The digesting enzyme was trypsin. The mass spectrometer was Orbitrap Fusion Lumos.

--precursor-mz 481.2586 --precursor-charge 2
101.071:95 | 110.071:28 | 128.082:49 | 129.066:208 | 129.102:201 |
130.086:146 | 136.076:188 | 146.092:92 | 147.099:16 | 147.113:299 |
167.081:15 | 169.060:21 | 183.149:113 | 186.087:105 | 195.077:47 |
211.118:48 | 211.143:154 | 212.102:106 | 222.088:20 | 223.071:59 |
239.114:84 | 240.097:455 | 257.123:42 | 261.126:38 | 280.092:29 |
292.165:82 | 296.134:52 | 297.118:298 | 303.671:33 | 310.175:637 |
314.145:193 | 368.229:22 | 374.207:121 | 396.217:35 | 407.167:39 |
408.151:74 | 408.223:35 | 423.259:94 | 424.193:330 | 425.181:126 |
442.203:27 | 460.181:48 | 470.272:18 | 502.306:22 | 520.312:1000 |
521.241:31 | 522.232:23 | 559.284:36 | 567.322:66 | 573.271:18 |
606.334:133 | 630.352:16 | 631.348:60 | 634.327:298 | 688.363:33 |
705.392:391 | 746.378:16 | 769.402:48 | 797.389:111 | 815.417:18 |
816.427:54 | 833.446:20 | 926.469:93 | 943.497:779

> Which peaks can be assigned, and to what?
y(1) at 147.113, y(2) at 310.175, y(3) at 423.259, y(4) at 520.312, y(6) at 705.392, y(7) at 833.446, b(2) at 257.123, b(3) at 314.145, b(4) at 442.203, y(1)-H2O at 129.102, y(1)-NH3 at 130.086, y(2)-H2O at 292.165, y(5)-NH3 at 631.348, y(6)-NH3 at 688.363, y(7)-NH3 at 816.427, b(2)-H2O at 239.114, b(2)-NH3 at 240.097, b(3)-H2O at 296.134, b(3)-NH3 at 297.118, b(4)-H2O at 424.193, b(4)-NH3 at 425.181, b(5)-H2O at 521.241, b(5)-NH3 at 522.232, b(6)-H2O at 634.327, b(7)-H2O at 797.389, a(1) at 101.071, internal PL-CO at 183.149, internal QG at 186.087, internal PL at 211.143, internal PLY at 374.207, immonium Y at 136.076

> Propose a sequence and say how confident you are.
QQGQPLYK, firm, 99%

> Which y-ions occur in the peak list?
y1, y2, y3, y4, y6 and y7.

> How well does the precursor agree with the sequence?
Calculated m/z 481.2587 implies an error of -0.2 ppm.

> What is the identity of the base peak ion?
The peak at m/z 520.312 is y(4): the last 4 residues (PLYK), charge 1+.

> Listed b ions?
b2, b3 and b4.